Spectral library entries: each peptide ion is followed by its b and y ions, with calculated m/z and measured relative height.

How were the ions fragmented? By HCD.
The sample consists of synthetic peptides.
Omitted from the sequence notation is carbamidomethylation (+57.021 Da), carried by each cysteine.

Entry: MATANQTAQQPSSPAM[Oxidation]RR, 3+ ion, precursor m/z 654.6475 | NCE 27
• 175.119[2] = y1
• 203.085[24] = b2
• 304.133[15] = b3
• 323.676[1] = y5^2
• 375.170[3] = b4
• 459.235[18] = y8^2
• 489.213[4] = b5
• 523.264[5] = y9^2
• 587.293[24] = y10^2
• 622.812[34] = y11^2
• 673.336[77] = y12^2
• 737.365[33] = y13^2
• 794.386[100] = y14^2
• 829.905[59] = y15^2
• 880.429[98] = y16^2
• 915.947[40] = y17^2

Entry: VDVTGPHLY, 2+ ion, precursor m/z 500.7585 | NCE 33
• 182.081[6] = y1
• 215.103[86] = b2
• 295.165[3] = y2
• 314.171[10] = b3
• 344.177[2] = y6^2
• 393.711[2] = y7^2
• 415.219[5] = b4
• 432.224[19] = y3
• 529.277[23] = y4
• 586.298[53] = y5
• 687.346[100] = y6
• 706.352[2] = b7
• 786.414[69] = y7
• 901.441[83] = y8

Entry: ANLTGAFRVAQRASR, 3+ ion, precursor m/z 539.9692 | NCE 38
• 175.119[22] = y1
• 186.087[100] = b2
• 262.151[4] = y2
• 299.171[9] = b3
• 333.188[9] = y3
• 344.696[2] = y6^2
• 394.230[6] = y7^2
• 400.219[1] = b4
• 545.815[1] = y9^2
• 565.309[1] = b11^2
• 581.334[4] = y10^2
• 609.844[32] = y11^2
• 617.348[2] = y5
• 643.360[11] = b12^2
• 660.368[62] = y12^2
• 678.878[2] = b13^2
• 688.385[1] = y6
• 716.910[31] = y13^2
• 722.394[4] = b14^2
• 773.932[10] = y14^2
• 787.453[2] = y7

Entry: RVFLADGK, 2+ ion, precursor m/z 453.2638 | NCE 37
• 147.113[29] = y1
• 204.134[100] = y2
• 256.177[7] = b2
• 319.161[12] = y3
• 390.198[6] = y4
• 403.245[25] = b3
• 503.282[2] = y5
• 516.329[39] = b4
• 587.366[31] = b5
• 650.351[2] = y6
• 702.393[90] = b6
• 759.415[15] = b7

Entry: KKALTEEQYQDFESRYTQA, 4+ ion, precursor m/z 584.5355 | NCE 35
• 129.102[94] = b2^2
• 218.114[11] = y2
• 257.197[18] = b2
• 319.161[3] = y3
• 328.234[12] = b3
• 336.208[4] = b6^2
• 400.729[17] = b7^2
• 407.215[4] = b10^3
• 441.318[24] = b4
• 445.558[3] = b11^3
• 464.759[91] = b8^2
• 542.366[16] = b5
• 546.290[56] = b9^2
• 610.320[24] = b10^2
• 618.639[11] = b15^3
• 638.326[8] = y5
• 667.833[100] = b11^2
• 671.409[20] = b6
• 725.358[52] = y6
• 741.367[9] = b12^2
• 800.451[24] = b7
• 854.400[43] = y7
• 927.455[8] = b15^2
• 928.510[39] = b8
• 1001.469[8] = y8
• 1059.510[5] = b17^2
• 1091.573[10] = b9
• 1116.496[9] = y9